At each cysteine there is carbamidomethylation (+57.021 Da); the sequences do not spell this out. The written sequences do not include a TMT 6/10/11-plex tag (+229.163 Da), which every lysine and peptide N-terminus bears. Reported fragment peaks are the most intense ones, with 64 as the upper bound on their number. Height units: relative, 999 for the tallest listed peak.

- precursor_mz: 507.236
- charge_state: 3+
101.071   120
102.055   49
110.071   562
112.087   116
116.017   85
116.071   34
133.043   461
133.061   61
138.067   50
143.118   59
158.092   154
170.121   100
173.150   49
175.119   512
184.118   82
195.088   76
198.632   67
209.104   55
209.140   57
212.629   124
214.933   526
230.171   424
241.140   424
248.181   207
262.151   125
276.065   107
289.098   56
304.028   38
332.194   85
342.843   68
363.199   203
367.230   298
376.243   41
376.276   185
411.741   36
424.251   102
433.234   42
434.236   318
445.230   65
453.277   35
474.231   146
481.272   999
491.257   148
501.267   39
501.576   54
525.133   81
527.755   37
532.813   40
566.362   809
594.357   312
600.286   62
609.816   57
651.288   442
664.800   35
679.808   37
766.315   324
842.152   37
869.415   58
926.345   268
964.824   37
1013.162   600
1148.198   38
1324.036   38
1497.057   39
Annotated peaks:
  175.119 y1 +R
  262.151 y2 +S
  363.199 y3 +T
  491.257 y4 +Q
  651.288 y5 +C
  766.315 y6 +D
  926.345 y7 +C
  367.230 b1 +H
  184.118 b1²⁺
  424.251 b2 +G
  212.629 b2²⁺
  481.272 b3 +G
  241.140 b3²⁺
  594.357 b4 +I
  869.415 b6 +CD
  158.092 y1-NH3
  474.231 y4-NH3
  453.277 a3
  566.362 a4
  276.065 int. CD
  289.098 int. CQ
  101.071 Imm-Q
  110.071 Imm-H
  112.087 Imm-R-NH3
  133.043 Imm-C(cam)
  230.171 tag ion
Candidates, best first:
1. HGGICDCQTSR (0.99)
PTMs: only the fixed ones
Theoretical neutral mass: 1518.6870 Da
Explained intensity: 67%
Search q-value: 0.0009
Source protein: Mitochondrial-processing peptidase subunit alpha (PMPCA, Q10713)
Location: 136-146
Species: Homo sapiens
Residues whose order the peaks leave open: none

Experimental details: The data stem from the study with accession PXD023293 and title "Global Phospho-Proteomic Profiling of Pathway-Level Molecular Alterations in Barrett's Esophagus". Organism of origin: Homo sapiens. Sample details: material: esophageal biopsy; multiplexed: Barrett's esophagus, paired adjacent normal and non-Barrett's control biopsies. The digestion used trypsin. Instrument of acquisition: Q Exactive HF-X. Fragments with a clear isotope pattern were recalculated as singly charged ions.